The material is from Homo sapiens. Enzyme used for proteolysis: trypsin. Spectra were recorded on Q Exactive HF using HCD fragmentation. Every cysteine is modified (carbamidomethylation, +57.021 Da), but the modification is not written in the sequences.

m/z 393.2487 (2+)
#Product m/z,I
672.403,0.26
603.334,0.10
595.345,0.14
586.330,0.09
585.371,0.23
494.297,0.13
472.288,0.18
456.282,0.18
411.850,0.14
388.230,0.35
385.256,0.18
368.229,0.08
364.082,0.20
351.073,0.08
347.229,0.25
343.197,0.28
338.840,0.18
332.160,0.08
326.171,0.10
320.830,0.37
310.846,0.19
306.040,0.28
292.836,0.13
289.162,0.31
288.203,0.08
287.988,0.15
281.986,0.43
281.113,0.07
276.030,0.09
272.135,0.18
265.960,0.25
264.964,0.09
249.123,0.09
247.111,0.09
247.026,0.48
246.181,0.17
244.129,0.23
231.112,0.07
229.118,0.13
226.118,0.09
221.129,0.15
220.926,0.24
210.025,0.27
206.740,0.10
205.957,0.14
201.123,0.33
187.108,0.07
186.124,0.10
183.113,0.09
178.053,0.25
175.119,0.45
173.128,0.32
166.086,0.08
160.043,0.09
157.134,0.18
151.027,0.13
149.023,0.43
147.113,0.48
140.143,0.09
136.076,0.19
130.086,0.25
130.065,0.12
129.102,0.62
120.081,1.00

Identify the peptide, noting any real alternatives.
LSLSPLR, 0.99

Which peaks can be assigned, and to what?
y1 (175.119); y2 (288.203); y3 (385.256); y4 (472.288); y5 (585.371); y6 (672.403); b2 (201.123); y3-NH3 (368.229); b2-H2O (183.113); a2 (173.128)

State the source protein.
Microtubule-associated protein 1S (MAP1S, Q66K74), residues 654 to 660.